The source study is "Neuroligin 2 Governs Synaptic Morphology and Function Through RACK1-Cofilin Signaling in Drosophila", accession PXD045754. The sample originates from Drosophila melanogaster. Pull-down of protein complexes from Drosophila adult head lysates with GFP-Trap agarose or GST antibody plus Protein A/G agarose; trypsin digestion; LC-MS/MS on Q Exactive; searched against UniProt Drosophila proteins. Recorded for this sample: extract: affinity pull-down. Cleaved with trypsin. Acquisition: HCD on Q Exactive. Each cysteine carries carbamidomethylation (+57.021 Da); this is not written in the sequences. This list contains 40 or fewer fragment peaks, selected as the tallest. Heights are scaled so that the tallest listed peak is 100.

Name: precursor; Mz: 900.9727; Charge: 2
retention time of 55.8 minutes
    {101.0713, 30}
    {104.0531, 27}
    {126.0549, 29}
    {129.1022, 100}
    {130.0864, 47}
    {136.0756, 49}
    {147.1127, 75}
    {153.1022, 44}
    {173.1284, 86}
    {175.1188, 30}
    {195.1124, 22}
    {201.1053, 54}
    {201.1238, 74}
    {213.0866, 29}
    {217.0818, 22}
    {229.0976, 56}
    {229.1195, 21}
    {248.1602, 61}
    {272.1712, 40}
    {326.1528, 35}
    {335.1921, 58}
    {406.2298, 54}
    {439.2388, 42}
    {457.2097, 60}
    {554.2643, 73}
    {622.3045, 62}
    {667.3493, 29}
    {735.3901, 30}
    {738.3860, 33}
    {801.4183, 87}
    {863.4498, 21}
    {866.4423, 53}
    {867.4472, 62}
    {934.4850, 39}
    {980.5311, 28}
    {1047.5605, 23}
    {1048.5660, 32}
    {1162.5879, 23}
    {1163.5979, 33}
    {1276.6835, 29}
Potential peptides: {"TVPPMLDLAQISEASTK": 0.99}
Modifications: none
Elemental formula: C78H133N19O27S
Matched intensity: 64%
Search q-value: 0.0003
Protein's organism: Drosophila melanogaster
Observed mass: 1799.931 Da
Fragment annotation:
101.07  immonium Q
104.05  immonium M
129.10  y1-H2O
130.09  y1-NH3
147.11  y1
173.13  a2
195.11  PP internal
201.12  b2
217.08  SE internal
229.12  LD internal
248.16  y2
326.15  PPM internal
335.19  y3
406.23  y4
439.24  PPML internal
457.21  PMLD internal
554.26  PPMLD internal
622.30  y6
667.35  PPMLDL internal
735.39  y7
863.45  y8
934.49  y9
1047.56  y10
1162.59  y11
1163.60  y11 M+1